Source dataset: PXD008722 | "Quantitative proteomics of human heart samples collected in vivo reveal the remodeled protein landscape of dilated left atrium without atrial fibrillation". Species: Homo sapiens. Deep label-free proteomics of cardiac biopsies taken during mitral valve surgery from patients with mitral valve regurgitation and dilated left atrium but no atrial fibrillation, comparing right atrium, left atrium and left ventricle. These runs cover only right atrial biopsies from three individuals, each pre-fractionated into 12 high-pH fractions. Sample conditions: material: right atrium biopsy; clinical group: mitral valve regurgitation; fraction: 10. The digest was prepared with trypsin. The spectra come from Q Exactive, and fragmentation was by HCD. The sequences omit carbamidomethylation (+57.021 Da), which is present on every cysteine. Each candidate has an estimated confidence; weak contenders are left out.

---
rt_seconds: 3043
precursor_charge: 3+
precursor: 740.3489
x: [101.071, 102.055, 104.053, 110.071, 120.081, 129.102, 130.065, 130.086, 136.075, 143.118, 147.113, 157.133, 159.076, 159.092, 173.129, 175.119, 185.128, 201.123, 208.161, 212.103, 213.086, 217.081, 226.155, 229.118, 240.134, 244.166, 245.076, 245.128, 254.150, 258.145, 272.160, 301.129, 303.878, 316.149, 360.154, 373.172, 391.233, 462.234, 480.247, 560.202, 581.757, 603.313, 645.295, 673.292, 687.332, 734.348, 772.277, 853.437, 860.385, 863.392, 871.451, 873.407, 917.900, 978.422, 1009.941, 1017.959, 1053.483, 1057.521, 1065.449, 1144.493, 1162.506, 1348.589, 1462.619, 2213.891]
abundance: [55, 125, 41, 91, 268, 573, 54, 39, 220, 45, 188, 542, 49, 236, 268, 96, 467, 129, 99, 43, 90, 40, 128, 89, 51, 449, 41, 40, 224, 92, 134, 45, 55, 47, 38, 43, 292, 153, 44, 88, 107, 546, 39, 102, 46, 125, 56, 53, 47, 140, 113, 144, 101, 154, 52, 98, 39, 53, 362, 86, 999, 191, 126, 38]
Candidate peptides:
- LASIDEKNWPSDEMPDFPK | 0.99
PTMs: none
Chemical formula: C99H147N23O33S
Calculated monoisotopic mass: 2218.0252 Da
Bond coverage: 16 of 18
Protein: Rho GTPase-activating protein 1 (ARHGAP1, Q07960)
Position in protein: 25-43
Assignments: y_1 = 147.113 | y_2 = 244.166 | y_3 = 391.233 | y_5 = 603.313 | y_6 = 734.348 | y_7 = 863.392 | y_8 = 978.422 | y_9 = 1065.449 | y_10 = 1162.506 | y_10^2 = 581.757 | y_11 = 1348.589 | y_12 = 1462.619 | y_14^2 = 860.385 | y_15^2 = 917.900 | y_17^2 = 1017.959 | y_18^2 = 1053.483 | b_2 = 185.128 | b_3 = 272.160 | b_8 = 871.451 | b_9 = 1057.521 | y_1-H2O = 129.102 | y_1-NH3 = 130.086 | y_2-H2O = 226.155 | y_10-H2O = 1144.493 | b_3-H2O = 254.150 | b_8-H2O = 853.437 | a_2 = 157.133 | int AS = 159.076 | int SI-CO = 173.129 | int SI = 201.123 | int PD = 213.086 | int DE-CO = 217.081 | int ID = 229.118 | int EK-H2O = 240.134 | int DE = 245.076 | int FP = 245.128 | int EK = 258.145 | int NW = 301.129 | int SID = 316.149 | int PDF = 360.154 | int DEK = 373.172 | int PSDEM = 560.202 | imm. E = 102.055 | imm. M = 104.053 | imm. F = 120.081 | imm. W = 159.092